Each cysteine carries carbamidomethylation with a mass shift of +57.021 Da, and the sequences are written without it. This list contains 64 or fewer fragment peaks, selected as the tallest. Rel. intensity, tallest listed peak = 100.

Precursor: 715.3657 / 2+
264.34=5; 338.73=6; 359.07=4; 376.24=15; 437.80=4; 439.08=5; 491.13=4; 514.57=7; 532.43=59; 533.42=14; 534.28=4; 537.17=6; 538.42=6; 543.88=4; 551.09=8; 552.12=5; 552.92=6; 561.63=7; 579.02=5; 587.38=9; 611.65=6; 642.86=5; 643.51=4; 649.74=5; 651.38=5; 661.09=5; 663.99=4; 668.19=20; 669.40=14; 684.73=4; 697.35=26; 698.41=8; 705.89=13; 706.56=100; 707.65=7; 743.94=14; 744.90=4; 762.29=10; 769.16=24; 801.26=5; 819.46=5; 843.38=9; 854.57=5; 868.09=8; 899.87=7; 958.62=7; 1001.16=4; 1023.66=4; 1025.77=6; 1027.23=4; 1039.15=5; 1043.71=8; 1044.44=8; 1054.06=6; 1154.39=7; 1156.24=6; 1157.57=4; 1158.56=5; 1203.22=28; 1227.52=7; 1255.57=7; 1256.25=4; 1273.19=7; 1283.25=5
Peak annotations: 668.19 is y6+, 769.16 is y7+, 1203.22 is y11+, 491.13 is b4+, 762.29 is b7+, 819.46 is b8+, 1154.39 is b11+, 376.24 is y7-H2O++, 801.26 is b8-H2O+, 706.56 is parent-H2O++
Possible peptides:
1) ILTYAVTGGYDEK: 99%
Error: +2.2 ppm
Share of listed intensity explained: 34%
Bond coverage: 6 of 12
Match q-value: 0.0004
Protein match: Formate acetyltransferase (C8U37_10680, A0A2T5IM95)
Protein positions: 433-445
Precursor neutral mass: 1428.717 Da
Order not fixed by the main ion series: T3-Y4, A5-V6, G9-D11, E12-K13

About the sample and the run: Biological source: Trichococcus patagoniensis. Recorded for this sample: strain: DSM 18806T; material: cells; treatment: growth at 0 °C; extract: French press lysate, in-gel tryptic digest; fraction: gel slice b. Peptides were generated by digestion with trypsin. Acquisition details: instrument LTQ Orbitrap, fragmentation CID. Fragment m/z values are accurate only to about 0.5.